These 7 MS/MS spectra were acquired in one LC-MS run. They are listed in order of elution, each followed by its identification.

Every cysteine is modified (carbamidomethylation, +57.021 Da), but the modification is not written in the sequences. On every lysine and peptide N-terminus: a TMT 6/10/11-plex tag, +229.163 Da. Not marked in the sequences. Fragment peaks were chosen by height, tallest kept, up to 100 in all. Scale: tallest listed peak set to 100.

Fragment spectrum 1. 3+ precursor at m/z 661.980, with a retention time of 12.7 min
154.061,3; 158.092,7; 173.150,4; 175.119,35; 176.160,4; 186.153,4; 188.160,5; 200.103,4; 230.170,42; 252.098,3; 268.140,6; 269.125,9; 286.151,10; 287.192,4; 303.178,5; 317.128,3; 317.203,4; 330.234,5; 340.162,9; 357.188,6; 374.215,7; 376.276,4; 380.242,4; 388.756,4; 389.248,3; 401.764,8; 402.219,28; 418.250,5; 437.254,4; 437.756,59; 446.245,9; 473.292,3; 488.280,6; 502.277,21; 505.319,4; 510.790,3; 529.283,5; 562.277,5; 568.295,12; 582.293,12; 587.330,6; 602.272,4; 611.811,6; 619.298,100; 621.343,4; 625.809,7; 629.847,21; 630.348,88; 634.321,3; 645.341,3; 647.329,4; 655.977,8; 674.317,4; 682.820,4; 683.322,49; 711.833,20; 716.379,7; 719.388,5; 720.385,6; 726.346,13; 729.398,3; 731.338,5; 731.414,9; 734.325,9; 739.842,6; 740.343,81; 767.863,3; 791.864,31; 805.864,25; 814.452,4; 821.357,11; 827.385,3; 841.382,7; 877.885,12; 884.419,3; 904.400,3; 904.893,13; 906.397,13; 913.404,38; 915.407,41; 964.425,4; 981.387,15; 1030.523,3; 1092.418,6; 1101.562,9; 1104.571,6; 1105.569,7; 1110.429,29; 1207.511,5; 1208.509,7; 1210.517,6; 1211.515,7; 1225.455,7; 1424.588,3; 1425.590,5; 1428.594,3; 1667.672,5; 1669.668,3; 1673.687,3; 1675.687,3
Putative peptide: GDKDECSDGGMAQR
P(correct): 99%
Not ruled out: none found
PTMs: only the fixed ones | Molecular formula: C72[13C]8H132N22[15N]2O30S2
Explained peaks: 158.092 (y1-NH3); 175.119 (y1); 200.103 (internal-AQ); 230.170 (tag ion); 286.151 (y2-NH3); 287.192 (b1); 303.178 (y2); 317.128 (internal-GGMA); 357.188 (y3-NH3); 374.215 (y3); 380.242 (b3(2+)); 402.219 (b2); 437.756 (b4(2+)); 473.292 (internal-DK); 502.277 (b5(2+)); 562.277 (y5); 582.293 (b6(2+)); 602.272 (y6-NH3); 619.298 (y6); 625.809 (b7(2+)); 655.977 (precursor-H2O(3+)); 674.317 (b8-H2O(2+)); 683.322 (b8(2+)); 711.833 (b9(2+)); 731.338 (b10-H2O(2+)); 734.325 (y7); 740.343 (b10(2+)); 791.864 (y12(2+)); 805.864 (b11(2+)); 821.357 (y8); 841.382 (b12(2+)); 981.387 (y9); 1092.418 (y10-H2O); 1110.429 (y10); 1225.455 (y11)

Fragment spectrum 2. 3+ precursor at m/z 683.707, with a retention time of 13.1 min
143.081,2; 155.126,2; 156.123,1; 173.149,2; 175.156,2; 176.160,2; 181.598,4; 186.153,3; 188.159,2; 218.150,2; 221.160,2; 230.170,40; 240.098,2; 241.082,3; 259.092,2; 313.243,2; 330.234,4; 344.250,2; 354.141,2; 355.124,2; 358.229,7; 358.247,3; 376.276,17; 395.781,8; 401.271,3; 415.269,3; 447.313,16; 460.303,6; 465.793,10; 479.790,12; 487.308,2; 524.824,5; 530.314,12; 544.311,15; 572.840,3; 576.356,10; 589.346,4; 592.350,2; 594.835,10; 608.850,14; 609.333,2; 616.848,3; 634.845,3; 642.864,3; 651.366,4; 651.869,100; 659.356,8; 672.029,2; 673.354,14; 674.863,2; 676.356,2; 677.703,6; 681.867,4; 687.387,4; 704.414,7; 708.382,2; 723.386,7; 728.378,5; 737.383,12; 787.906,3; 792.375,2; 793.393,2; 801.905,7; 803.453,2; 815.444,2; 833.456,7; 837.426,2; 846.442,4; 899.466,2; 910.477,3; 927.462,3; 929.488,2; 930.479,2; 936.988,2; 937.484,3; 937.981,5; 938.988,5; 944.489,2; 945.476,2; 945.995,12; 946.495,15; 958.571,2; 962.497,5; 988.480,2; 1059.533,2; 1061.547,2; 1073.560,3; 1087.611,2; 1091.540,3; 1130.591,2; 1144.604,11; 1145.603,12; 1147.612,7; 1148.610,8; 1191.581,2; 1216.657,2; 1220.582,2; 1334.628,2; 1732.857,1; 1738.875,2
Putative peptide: QKNEEEEQEAK
P(correct): 99%
Not ruled out: none found
PTMs: only the fixed ones | Molecular formula: C78[13C]12H148N19[15N]3O31
Explained peaks: 230.170 (tag ion); 330.234 (a1); 358.229 (b1); 358.247 (b2(2+)); 376.276 (y1); 415.269 (b3(2+)); 447.313 (y2); 479.790 (b4(2+)); 544.311 (b5(2+)); 576.356 (y3); 673.354 (b7(2+)); 677.703 (precursor-H2O(3+)); 687.387 (y4-NH3); 704.414 (y4); 728.378 (b8-H2O(2+)); 737.383 (b8(2+)); 793.393 (b9-NH3(2+)); 801.905 (b9(2+)); 815.444 (y5-H2O); 833.456 (y5); 837.426 (b10(2+)); 846.442 (y10(2+)); 944.489 (y6-H2O); 945.476 (y6-NH3); 958.571 (b4); 962.497 (y6); 1087.611 (b5); 1091.540 (y7); 1216.657 (b6); 1220.582 (y8); 1334.628 (y9)

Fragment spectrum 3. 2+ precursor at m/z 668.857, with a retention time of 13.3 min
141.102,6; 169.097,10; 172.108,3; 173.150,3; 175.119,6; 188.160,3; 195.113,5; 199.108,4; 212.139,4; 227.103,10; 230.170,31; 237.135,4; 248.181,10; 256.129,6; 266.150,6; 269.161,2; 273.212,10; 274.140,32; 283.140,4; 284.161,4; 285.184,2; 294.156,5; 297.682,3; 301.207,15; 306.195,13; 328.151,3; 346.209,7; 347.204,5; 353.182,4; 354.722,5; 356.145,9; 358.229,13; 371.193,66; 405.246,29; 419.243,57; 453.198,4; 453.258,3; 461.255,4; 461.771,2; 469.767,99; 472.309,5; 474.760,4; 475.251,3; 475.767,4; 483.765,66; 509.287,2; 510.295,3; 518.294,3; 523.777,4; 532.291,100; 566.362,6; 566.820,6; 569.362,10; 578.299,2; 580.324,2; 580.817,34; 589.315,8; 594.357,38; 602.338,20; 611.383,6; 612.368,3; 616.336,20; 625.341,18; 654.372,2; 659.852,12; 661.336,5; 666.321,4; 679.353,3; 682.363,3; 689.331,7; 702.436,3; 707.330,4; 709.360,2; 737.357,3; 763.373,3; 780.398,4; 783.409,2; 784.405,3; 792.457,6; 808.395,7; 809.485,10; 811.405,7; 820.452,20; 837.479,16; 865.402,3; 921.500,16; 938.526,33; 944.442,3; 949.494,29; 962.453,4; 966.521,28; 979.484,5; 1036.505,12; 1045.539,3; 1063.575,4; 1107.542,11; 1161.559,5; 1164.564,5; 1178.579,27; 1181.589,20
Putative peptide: AGPRPEEPPAS
P(correct): 99%
Not ruled out: none found
PTMs: only the fixed ones | Molecular formula: C55[13C]4H94N15[15N]O19
Explained peaks: 141.102 (internal-PA-CO); 169.097 (internal-PA); 195.113 (internal-PP); 199.108 (internal-PE-CO); 227.103 (internal-PE); 230.170 (tag ion); 256.129 (y3-H2O); 266.150 (internal-PPA); 273.212 (a1); 274.140 (y3); 301.207 (b1); 346.209 (b5-NH3(2+)); 353.182 (y4-H2O); 354.722 (b5(2+)); 356.145 (internal-PEE); 358.229 (b2); 371.193 (y4); 419.243 (b6(2+)); 453.198 (internal-PEEP); 474.760 (b7-H2O(2+)); 475.251 (b7-NH3(2+)); 483.765 (b7(2+)); 523.777 (b8-NH3(2+)); 532.291 (b8(2+)); 580.817 (b9(2+)); 594.357 (b4-NH3); 611.383 (b4); 616.336 (b10(2+)); 659.852 (precursor-H2O(2+)); 809.485 (a6); 820.452 (b6-NH3); 837.479 (b6); 865.402 (y8-NH3); 938.526 (a7); 949.494 (b7-NH3); 962.453 (y9-NH3); 966.521 (b7); 979.484 (y9); 1036.505 (y10); 1063.575 (b8)

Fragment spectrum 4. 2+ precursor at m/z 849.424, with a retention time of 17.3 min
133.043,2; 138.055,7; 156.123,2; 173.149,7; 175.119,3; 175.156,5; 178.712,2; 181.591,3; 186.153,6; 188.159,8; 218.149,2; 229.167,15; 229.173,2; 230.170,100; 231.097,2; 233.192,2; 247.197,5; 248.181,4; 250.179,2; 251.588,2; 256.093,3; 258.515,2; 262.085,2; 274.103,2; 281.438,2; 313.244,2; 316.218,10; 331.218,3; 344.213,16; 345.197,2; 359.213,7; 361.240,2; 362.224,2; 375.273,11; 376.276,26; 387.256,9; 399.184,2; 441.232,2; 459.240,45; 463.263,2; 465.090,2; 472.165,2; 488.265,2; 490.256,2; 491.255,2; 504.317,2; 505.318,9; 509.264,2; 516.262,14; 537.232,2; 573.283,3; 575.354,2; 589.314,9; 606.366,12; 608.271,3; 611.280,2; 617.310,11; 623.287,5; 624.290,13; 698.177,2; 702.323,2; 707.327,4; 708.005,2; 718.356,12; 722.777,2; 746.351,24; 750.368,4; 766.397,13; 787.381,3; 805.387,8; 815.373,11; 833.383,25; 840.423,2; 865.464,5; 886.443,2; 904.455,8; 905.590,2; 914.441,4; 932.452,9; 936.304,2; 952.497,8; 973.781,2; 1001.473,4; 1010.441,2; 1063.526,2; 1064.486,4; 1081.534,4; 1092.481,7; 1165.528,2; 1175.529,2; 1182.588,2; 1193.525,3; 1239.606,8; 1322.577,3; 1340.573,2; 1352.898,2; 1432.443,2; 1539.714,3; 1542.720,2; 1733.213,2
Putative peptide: NDGTESVCTEK
P(correct): 99%
Not ruled out: none found
PTMs: only the fixed ones | Molecular formula: C63[13C]8H118N16[15N]2O27S
Explained peaks: 133.043 (imm. C(cam)); 230.170 (tag ion); 231.097 (internal-TE); 256.093 (internal-DGT-H2O); 262.085 (internal-CT); 274.103 (internal-DGT); 316.218 (a1); 344.213 (b1); 376.276 (y1); 441.232 (b2-H2O); 459.240 (b2); 488.265 (a3); 505.318 (y2); 516.262 (b3); 589.314 (a4); 606.366 (y3); 617.310 (b4); 718.356 (a5); 746.351 (b5); 766.397 (y4); 805.387 (a6); 815.373 (b6-H2O); 833.383 (b6); 840.423 (precursor-H2O(2+)); 865.464 (y5); 904.455 (a7); 914.441 (b7-H2O); 932.452 (b7); 952.497 (y6); 1063.526 (y7-H2O); 1064.486 (a8); 1081.534 (y7); 1092.481 (b8); 1165.528 (a9); 1175.529 (b9-H2O); 1182.588 (y8); 1193.525 (b9); 1239.606 (y9); 1322.577 (b10)

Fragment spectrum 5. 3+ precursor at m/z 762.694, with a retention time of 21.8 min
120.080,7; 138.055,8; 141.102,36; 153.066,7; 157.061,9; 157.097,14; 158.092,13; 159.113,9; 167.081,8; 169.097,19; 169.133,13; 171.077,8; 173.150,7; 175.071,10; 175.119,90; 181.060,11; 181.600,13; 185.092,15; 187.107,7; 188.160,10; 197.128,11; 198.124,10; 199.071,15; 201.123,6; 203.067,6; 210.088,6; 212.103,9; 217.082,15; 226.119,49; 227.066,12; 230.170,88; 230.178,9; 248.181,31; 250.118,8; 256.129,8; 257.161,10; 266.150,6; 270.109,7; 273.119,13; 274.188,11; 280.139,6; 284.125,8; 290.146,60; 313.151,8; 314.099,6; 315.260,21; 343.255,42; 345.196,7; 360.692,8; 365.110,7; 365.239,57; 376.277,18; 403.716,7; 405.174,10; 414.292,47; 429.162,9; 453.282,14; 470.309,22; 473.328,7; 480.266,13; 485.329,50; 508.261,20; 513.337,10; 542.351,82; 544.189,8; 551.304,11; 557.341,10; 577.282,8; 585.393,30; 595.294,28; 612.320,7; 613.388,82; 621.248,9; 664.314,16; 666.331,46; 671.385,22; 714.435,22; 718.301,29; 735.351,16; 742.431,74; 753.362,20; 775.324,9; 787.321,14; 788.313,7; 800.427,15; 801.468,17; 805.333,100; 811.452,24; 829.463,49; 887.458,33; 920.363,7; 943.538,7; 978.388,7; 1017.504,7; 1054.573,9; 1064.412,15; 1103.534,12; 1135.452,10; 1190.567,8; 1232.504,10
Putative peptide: ASYDSVEDSSESENSPVVR
P(correct): 99%
Not ruled out: none found
PTMs: only the fixed ones | Molecular formula: C91[13C]4H149N24[15N]O40
Explained peaks: 158.092 (y1-NH3); 175.119 (y1); 230.170 (tag ion); 257.161 (y2-NH3); 274.188 (y2); 453.282 (y4-NH3); 470.309 (y4); 551.304 (b3); 557.341 (y5); 666.331 (b4); 671.385 (y6); 735.351 (b5-H2O); 753.362 (b5); 800.427 (y7); 887.458 (y8); 1103.534 (y10); 1190.567 (y11)
Probably co-isolated: LAAGAESPQPASGNSPSEDDR, charge 3, m/z 762.37; its peaks: 290.146 (y2); 405.174 (y3); 414.292 (b2); 485.329 (b3); 542.351 (b4); 613.388 (b5); 621.248 (y5); 718.301 (y6); 742.431 (b6); 805.333 (y7); 829.463 (b7); 1054.573 (b9)

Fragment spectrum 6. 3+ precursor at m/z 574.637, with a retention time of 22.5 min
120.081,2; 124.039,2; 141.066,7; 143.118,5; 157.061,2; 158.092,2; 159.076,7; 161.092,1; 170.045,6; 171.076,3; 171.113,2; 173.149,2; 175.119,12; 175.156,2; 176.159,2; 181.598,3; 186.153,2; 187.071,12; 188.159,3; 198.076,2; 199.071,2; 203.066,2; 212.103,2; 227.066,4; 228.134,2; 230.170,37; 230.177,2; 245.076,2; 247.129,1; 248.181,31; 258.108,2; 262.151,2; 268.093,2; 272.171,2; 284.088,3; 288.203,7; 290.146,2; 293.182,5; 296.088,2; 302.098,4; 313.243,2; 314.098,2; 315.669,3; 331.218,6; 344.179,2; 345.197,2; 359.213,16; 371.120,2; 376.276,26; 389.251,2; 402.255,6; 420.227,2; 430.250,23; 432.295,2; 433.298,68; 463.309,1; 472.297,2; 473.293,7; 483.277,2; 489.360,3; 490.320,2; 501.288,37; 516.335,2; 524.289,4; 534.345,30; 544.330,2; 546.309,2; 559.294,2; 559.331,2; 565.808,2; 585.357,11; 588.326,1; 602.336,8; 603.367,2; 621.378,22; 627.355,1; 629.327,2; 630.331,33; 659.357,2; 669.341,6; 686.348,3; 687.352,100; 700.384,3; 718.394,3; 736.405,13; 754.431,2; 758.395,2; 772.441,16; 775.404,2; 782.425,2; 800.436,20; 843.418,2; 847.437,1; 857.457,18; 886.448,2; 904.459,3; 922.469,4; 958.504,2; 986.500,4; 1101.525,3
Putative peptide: EAAEGLGEDSTGK
P(correct): 99%
Not ruled out: none found
PTMs: only the fixed ones | Molecular formula: C66[13C]8H122N16[15N]2O28
Explained peaks: 141.066 (internal-TG-H2O); 143.118 (internal-GL-CO); 159.076 (internal-TG); 171.113 (internal-GL); 187.071 (internal-EG); 203.066 (internal-DS); 227.066 (internal-ED-H2O); 228.134 (internal-GLG); 230.170 (tag ion); 245.076 (internal-ED); 258.108 (internal-AEG); 284.088 (internal-GED-H2O); 302.098 (internal-GED); 331.218 (a1); 359.213 (b1); 376.276 (y1); 402.255 (a2); 430.250 (b2); 433.298 (y2); 473.293 (a3); 483.277 (b3-H2O); 501.288 (b3); 516.335 (y3-H2O); 534.345 (y3); 602.336 (a4); 603.367 (y4-H2O); 621.378 (y4); 630.331 (b4); 659.357 (a5); 669.341 (b5-H2O); 687.352 (b5); 718.394 (y5-H2O); 736.405 (y5); 772.441 (a6); 782.425 (b6-H2O); 800.436 (b6); 847.437 (y6-H2O); 857.457 (b7); 904.459 (y7-H2O); 922.469 (y7); 958.504 (a8); 986.500 (b8); 1101.525 (b9)

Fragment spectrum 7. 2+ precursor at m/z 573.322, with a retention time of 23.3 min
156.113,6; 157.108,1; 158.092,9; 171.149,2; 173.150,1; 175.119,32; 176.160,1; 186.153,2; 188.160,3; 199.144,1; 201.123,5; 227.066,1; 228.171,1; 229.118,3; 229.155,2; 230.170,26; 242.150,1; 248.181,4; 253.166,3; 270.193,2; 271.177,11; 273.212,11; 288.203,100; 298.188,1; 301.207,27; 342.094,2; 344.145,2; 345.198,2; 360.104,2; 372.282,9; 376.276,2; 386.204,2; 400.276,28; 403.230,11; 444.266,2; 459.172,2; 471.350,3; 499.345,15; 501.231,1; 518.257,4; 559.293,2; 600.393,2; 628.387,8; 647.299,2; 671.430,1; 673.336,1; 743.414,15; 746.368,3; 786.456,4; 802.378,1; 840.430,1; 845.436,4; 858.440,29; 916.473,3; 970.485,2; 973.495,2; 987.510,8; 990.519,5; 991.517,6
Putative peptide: AVVEDDLR
P(correct): 99%
Not ruled out: none found
PTMs: only the fixed ones | Molecular formula: C46[13C]4H85N12[15N]O17
Explained peaks: 157.108 (y1-H2O); 158.092 (y1-NH3); 171.149 (internal-VV-CO); 175.119 (y1); 199.144 (internal-VV); 201.123 (internal-VE-CO); 229.118 (internal-VE); 230.170 (tag ion); 270.193 (y2-H2O); 271.177 (y2-NH3); 273.212 (a1); 288.203 (y2); 301.207 (b1); 342.094 (internal-EDD-H2O); 344.145 (internal-VED); 360.104 (internal-EDD); 372.282 (a2); 386.204 (y3-NH3); 400.276 (b2); 403.230 (y3); 459.172 (internal-VEDD); 471.350 (a3); 499.345 (b3); 501.231 (y4-NH3); 518.257 (y4); 600.393 (a4); 628.387 (b4); 647.299 (y5); 743.414 (b5); 746.368 (y6); 840.430 (b6-H2O); 845.436 (y7); 858.440 (b6)

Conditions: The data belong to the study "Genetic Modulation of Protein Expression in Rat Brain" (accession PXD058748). Material from Rattus norvegicus was analysed. Whole brain lysed in urea, Lys-C and trypsin digestion, 11-plex or 16-plex TMT labelling, offline basic reversed-phase fractionation, acidic LC-MS/MS on Orbitrap Fusion. The sample: material: whole brain. Protease: trypsin. Fragmentation: HCD; instrument: Orbitrap Fusion.